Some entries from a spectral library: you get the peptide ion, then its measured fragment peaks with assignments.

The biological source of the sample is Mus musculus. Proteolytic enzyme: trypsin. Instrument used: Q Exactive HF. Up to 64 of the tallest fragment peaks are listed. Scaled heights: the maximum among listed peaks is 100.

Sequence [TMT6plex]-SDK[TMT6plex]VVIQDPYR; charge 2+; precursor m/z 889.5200
m=1620.899 i=5
m=1619.901 i=3
m=1346.808 i=2 y(9)
m=1343.796 i=14 b(8)
m=1228.771 i=2 b(7)
m=1205.592 i=2
m=1204.590 i=2
m=1202.590 i=2
m=1189.676 i=4
m=1188.679 i=2
m=1186.681 i=2
m=1100.710 i=4 b(6)
m=987.626 i=8 b(5)
m=959.632 i=3 a(5)
m=928.461 i=2
m=912.573 i=5
m=860.563 i=5
m=857.971 i=3
m=857.484 i=2
m=845.421 i=6
m=789.488 i=8 b(3)
m=761.497 i=2 a(3)
m=730.391 i=2
m=684.356 i=4
m=680.360 i=9
m=672.903 i=5
m=672.420 i=10
m=614.888 i=2 b(7)++
m=601.358 i=3
m=550.860 i=2 b(6)++
m=504.335 i=2
m=502.283 i=2
m=494.317 i=6 b(5)++
m=473.330 i=2
m=444.783 i=3
m=435.236 i=100 y(3)
m=432.230 i=10 b(2)
m=418.208 i=10 y(3)-NH3
m=417.225 i=4 y(3)-H2O
m=415.252 i=2
m=376.276 i=9
m=348.167 i=3
m=321.156 i=5 y(2)-NH3
m=317.202 i=2 b(1)
m=287.192 i=3
m=278.150 i=3
m=261.124 i=5 PY internal
m=233.129 i=8 PY-CO internal
m=230.171 i=46 cleaved tag
m=229.167 i=2
m=188.160 i=4
m=186.153 i=3
m=182.093 i=2
m=176.160 i=3
m=175.157 i=2
m=175.119 i=40 y(1)
m=173.150 i=3
m=158.093 i=5 y(1)-NH3
m=156.123 i=2
m=136.076 i=3 immonium Y
m=120.081 i=2
m=116.071 i=3
m=112.087 i=3 immonium R-NH3
m=110.072 i=3
Reliability: 0.99

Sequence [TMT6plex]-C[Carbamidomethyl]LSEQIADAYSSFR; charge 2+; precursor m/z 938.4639
m=1146.569 i=10 b(8)
m=1065.615 i=9
m=960.503 i=9 b(6)
m=959.500 i=7
m=916.414 i=5 y(8)
m=857.533 i=8
m=847.419 i=30 b(5)
m=823.489 i=8
m=819.426 i=7 a(5)
m=730.352 i=51 y(6)
m=719.359 i=16 b(4)
m=717.388 i=9
m=716.377 i=9
m=701.355 i=6 b(4)-H2O
m=691.360 i=7 a(4)
m=676.398 i=6
m=663.404 i=6
m=602.372 i=6
m=601.352 i=6
m=590.318 i=14 b(3)
m=572.324 i=6
m=546.381 i=15
m=544.330 i=8
m=503.285 i=14 b(2)
m=502.283 i=8
m=487.308 i=15
m=477.324 i=6
m=475.290 i=6 a(2)
m=459.314 i=7
m=409.218 i=7 y(3)
m=400.213 i=6
m=392.193 i=6 y(3)-NH3
m=390.201 i=41 b(1)
m=376.276 i=26
m=374.224 i=9
m=362.206 i=24 a(1)
m=329.238 i=5
m=322.188 i=5 y(2)
m=305.161 i=9 y(2)-NH3
m=287.192 i=12
m=258.109 i=6 EQ internal
m=252.109 i=7
m=235.108 i=10 AY internal
m=230.170 i=100 cleaved tag
m=227.103 i=7
m=226.119 i=10
m=207.113 i=10 AY-CO internal
m=201.124 i=8 LS internal
m=188.160 i=11
m=186.153 i=6
m=176.160 i=8
m=175.156 i=6
m=175.119 i=45 y(1)
m=173.150 i=7
m=158.093 i=13 y(1)-NH3
m=141.102 i=7
m=136.076 i=30 immonium Y
m=120.081 i=23 immonium F
m=116.071 i=6
m=115.087 i=7
m=112.087 i=7 immonium R-NH3
m=110.072 i=29
m=102.055 i=7 immonium E
m=101.071 i=9 immonium Q
Reliability: 0.99

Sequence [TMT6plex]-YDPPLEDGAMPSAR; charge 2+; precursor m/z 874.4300
m=1240.601 i=57 y(12)
m=1223.585 i=8 y(12)-NH3
m=1222.590 i=7 y(12)-H2O
m=1187.575 i=2 b(9)
m=1143.551 i=8 y(11)
m=1059.516 i=2 b(7)
m=1046.493 i=3 y(10)
m=944.492 i=2 b(6)
m=933.409 i=5 y(9)
m=856.472 i=3
m=815.450 i=3 b(5)
m=811.365 i=6
m=804.369 i=9 y(8)
m=735.368 i=5
m=689.341 i=62 y(7)
m=680.325 i=6
m=652.332 i=6
m=605.316 i=5 b(3)
m=583.271 i=2 PLEDGA internal
m=561.280 i=3 y(5)
m=552.268 i=9 PPLED internal
m=544.257 i=2 y(5)-NH3
m=508.261 i=100 b(2)
m=507.258 i=4
m=455.215 i=4 PLED internal
m=437.240 i=6 PPLE internal
m=436.277 i=14
m=430.241 i=12 y(4)
m=413.215 i=16 y(4)-NH3
m=410.260 i=3
m=393.234 i=20 b(1)
m=376.276 i=5
m=370.208 i=4
m=365.239 i=16 a(1)
m=351.687 i=3
m=340.187 i=3 PLE internal
m=316.162 i=3 y(3)-NH3
m=308.197 i=4 PPL internal
m=273.155 i=3
m=256.129 i=3 PSA internal
m=246.156 i=2 y(2)
m=238.119 i=3 PSA-H2O internal
m=230.171 i=69 cleaved tag
m=229.129 i=4 y(2)-NH3
m=211.145 i=3 PL internal
m=188.160 i=4
m=186.153 i=3
m=186.124 i=2
m=185.092 i=4 PS internal
m=183.149 i=5 PL-CO internal
m=176.160 i=3
m=175.157 i=2
m=175.119 i=20 y(1)
m=173.150 i=5
m=167.081 i=3 PS-H2O internal
m=158.093 i=6 y(1)-NH3
m=155.082 i=2
m=136.076 i=4 immonium Y
m=116.071 i=2
m=115.087 i=3
m=112.087 i=2 immonium R-NH3
m=110.072 i=5
m=104.053 i=3 immonium M
m=102.056 i=2 immonium E
Reliability: 0.99

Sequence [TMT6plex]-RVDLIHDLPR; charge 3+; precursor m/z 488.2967
m=863.514 i=6 y(7)
m=826.537 i=6 b(5)
m=809.511 i=5 b(5)-NH3
m=798.540 i=5 a(5)
m=763.421 i=9
m=713.454 i=11 b(4)
m=712.406 i=4
m=696.426 i=10 b(4)-NH3
m=641.374 i=5
m=637.343 i=14 y(5)
m=635.361 i=9
m=629.420 i=7
m=600.367 i=18 b(3)
m=583.341 i=26 b(3)-NH3
m=574.304 i=13
m=546.309 i=4
m=539.815 i=18 b(7)++
m=532.367 i=4
m=523.346 i=5
m=506.319 i=5
m=504.334 i=4
m=500.284 i=17 y(4)
m=482.302 i=4 b(6)++
m=479.262 i=4 DLIH internal
m=475.345 i=5
m=470.265 i=5
m=468.309 i=6 b(2)-NH3
m=433.298 i=5
m=413.771 i=5 b(5)++
m=399.775 i=6
m=385.256 i=33 y(3)
m=376.276 i=30
m=366.178 i=8 IHD internal
m=357.228 i=8 b(4)++
m=348.167 i=7
m=344.252 i=4
m=343.254 i=10
m=319.175 i=11 y(5)++
m=315.259 i=5
m=300.687 i=67 b(3)++
m=284.642 i=6
m=273.213 i=4
m=272.172 i=12 y(2)
m=264.695 i=17
m=255.145 i=19 y(2)-NH3
m=253.093 i=16 HD internal
m=248.181 i=8
m=247.197 i=5
m=245.096 i=6
m=230.171 i=59 cleaved tag
m=201.124 i=4
m=193.640 i=7 b(1)++
m=176.160 i=4
m=175.119 i=33 y(1)
m=158.093 i=9 y(1)-NH3
m=140.082 i=4
m=136.076 i=5
m=120.081 i=18
m=116.071 i=4
m=115.087 i=6
m=112.088 i=6 immonium R-NH3
m=110.072 i=100 immonium H
m=102.056 i=7
m=101.072 i=4
Reliability: 0.99

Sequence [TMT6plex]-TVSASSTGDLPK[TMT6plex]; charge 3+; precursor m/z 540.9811
m=1035.518 i=16 b(9)
m=924.500 i=3
m=920.492 i=3 b(8)
m=762.422 i=8 b(6)
m=744.409 i=10 b(6)-H2O
m=734.423 i=3 a(6)
m=701.441 i=5 y(4)
m=675.388 i=20 b(5)
m=664.352 i=4
m=657.378 i=8 b(5)-H2O
m=647.395 i=4 a(5)
m=616.352 i=3
m=588.357 i=28 b(4)
m=586.414 i=4 y(3)
m=570.346 i=8 b(4)-H2O
m=560.360 i=6 a(4)
m=554.350 i=7
m=517.319 i=29 b(3)
m=504.337 i=3
m=499.309 i=9 b(3)-H2O
m=491.303 i=3
m=489.322 i=3 a(3)
m=473.329 i=100 y(2)
m=472.326 i=6
m=430.287 i=17 b(2)
m=414.227 i=3
m=402.292 i=3 a(2)
m=386.261 i=4
m=376.276 i=50 y(1)
m=375.275 i=2
m=358.230 i=7
m=346.209 i=3
m=331.218 i=16 b(1)
m=325.114 i=4
m=322.187 i=3
m=303.224 i=4 a(1)
m=302.585 i=3
m=292.129 i=6
m=285.676 i=3
m=274.104 i=9 TGD internal
m=248.181 i=3
m=247.197 i=3
m=240.098 i=3
m=237.168 i=16 y(2)++
m=230.171 i=56 cleaved tag
m=228.098 i=4
m=215.127 i=4
m=210.088 i=3
m=201.124 i=3
m=189.087 i=4 ST internal
m=188.160 i=3
m=183.056 i=4
m=176.160 i=4
m=175.119 i=6
m=173.150 i=3
m=171.077 i=3 ST-H2O internal
m=159.077 i=4 SA internal
m=141.066 i=3 SA-H2O internal
m=136.076 i=3
m=120.081 i=4
m=116.071 i=3
m=110.072 i=20
m=102.056 i=3
m=101.072 i=2
Reliability: 0.99